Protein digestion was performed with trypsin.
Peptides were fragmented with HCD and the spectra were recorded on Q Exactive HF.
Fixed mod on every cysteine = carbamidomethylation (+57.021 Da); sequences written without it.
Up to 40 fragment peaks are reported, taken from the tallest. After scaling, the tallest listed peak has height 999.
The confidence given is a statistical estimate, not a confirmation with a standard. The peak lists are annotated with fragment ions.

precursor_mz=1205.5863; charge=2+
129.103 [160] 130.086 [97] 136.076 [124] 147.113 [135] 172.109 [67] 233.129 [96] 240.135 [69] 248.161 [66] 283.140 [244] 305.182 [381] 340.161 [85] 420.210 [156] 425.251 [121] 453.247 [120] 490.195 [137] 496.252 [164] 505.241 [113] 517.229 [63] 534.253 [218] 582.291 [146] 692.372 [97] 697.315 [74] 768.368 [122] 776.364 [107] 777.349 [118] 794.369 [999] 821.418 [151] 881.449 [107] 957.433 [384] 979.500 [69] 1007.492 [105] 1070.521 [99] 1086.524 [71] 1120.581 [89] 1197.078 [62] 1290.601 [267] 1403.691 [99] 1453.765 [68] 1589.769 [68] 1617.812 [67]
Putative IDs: unidentified